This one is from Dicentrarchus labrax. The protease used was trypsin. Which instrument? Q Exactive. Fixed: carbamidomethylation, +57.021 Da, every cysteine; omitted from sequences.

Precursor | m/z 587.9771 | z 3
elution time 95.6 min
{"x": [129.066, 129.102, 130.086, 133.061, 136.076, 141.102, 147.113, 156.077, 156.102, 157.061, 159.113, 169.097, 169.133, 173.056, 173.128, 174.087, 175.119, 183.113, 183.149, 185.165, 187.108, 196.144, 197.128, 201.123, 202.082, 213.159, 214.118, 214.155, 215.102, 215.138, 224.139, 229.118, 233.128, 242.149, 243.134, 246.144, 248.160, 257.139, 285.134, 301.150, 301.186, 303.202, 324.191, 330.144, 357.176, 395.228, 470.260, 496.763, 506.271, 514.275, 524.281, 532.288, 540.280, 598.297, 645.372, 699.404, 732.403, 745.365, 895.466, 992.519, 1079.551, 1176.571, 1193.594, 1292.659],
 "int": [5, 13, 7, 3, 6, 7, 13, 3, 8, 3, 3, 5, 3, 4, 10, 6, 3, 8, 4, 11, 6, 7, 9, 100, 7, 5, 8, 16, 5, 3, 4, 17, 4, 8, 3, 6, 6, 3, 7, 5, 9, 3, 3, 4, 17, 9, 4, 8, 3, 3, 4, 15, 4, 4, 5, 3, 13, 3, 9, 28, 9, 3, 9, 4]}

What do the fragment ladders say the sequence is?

The precursor has m/z 587.9771 and charge 3+, which gives a neutral mass of 1760.909 Da.

y fragments, read from the C-terminus, starting with one water and one proton (19.018):
y1 147.113: +128.095 = K
y2 248.160: +101.047 = T
y3 395.228: +147.068 = F
y4 532.288: +137.060 = H
y5 645.372: +113.084 = L/I
y6 732.403: +87.031 = S
y7 895.466: +163.063 = Y
y8 992.519: +97.053 = P
y9 1079.551: +87.032 = S
y10 1193.594: +114.043 = N
y11 1292.659: +99.065 = V
From the last y ion to the whole peptide (MH+): 469.26 = a gap, not read here

b ladder from the N-terminus, baseline proton = 1.007:
b2 229.118: +228.111 = a mass that would fit D + L/I, or E + V, or M + P
b3 357.176: +128.058 = Q
b4 470.260: +113.084 = L/I

Result: {228.111}QLVNSPYSLHFTK, incomplete where a mass is shown. I and L are not distinguished.

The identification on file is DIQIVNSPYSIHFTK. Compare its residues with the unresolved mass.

228.111 Da is DI, whose residues add up to 228.111.
Calculated mass 1760.910 Da; observed 1760.909 Da.

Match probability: 99%
Matched peaks: 147.113: y1 +K; 248.160: y2 +T; 395.228: y3 +F; 532.288: y4 +H; 645.372: y5 +I; 732.403: y6 +S; 895.466: y7 +Y; 992.519: y8 +P; 496.763: y8 2+; 1079.551: y9 +S; 540.280: y9 2+; 1193.594: y10 +N; 1292.659: y11 +V; 229.118: b2 +DI; 357.176: b3 +Q; 470.260: b4 +I; 129.102: y1-H2O; 130.086: y1-NH3; 514.275: y4-H2O; 1176.571: y10-NH3; 201.123: a2; 174.087: NS-CO internal; 185.165: IV-CO internal; 202.082: NS internal; 213.159: IV internal; 214.118: VN internal; 214.155: IQ-CO internal; 242.149: IQ internal; 257.139: HF-CO internal; 285.134: HF internal; 301.150: VNS internal; 598.297: PYSIH internal; 745.365: PYSIHF internal; 136.076: immonium Y